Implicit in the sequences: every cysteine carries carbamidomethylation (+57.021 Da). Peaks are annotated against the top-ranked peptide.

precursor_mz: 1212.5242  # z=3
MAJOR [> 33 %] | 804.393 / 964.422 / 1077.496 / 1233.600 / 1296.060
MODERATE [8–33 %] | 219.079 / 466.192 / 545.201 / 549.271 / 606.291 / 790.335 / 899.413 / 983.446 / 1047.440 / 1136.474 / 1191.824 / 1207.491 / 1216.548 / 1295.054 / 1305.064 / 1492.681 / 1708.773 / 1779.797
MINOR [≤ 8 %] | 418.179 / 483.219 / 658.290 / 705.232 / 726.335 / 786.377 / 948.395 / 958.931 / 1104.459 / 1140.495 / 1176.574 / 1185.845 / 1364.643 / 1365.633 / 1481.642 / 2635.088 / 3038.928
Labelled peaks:
219.079,b2
418.179,b4
483.219,b5-CH4SO
545.201,internal PTGCE
549.271,y4
606.291,y5
658.290,b6-NH3
786.377,y7-H2O
790.335,b7
804.393,y7
958.931,y17^2
964.422,y8
983.446,b9-CH4SO
1047.440,b9
1077.496,y9
1136.474,b21^2
1176.574,y10
1216.548,y11-NH3
1233.600,y11
1295.054,y24^2
1364.643,y12
1492.681,y13
1708.773,y15
1779.797,y16
Candidate sequences: {"AM(ox)AQEKDEQPEAGGCTHASEQMGVLCPTGCELK": "secure, 99%"}
Mods: oxidation on M2
Chemical formula: C145H235N43O56S5
Error: +1.1 ppm
Explained intensity: 72%
Bonds covered: 16 of 32
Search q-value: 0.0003
From protein: Fibrinogen beta chain (LOC106578170, A0A1S3NAJ7)
Location: 77-109
Species: Salmo salar

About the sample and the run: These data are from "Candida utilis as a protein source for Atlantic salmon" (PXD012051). The biological material was derived from Salmo salar. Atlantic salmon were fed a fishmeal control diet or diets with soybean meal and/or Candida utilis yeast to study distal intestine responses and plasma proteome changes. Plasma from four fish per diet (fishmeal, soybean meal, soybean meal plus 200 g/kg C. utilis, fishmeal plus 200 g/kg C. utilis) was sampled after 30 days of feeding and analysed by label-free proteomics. Conditions of this sample: material: blood plasma. Enzymatic digestion was performed using trypsin. The data come from Q Exactive.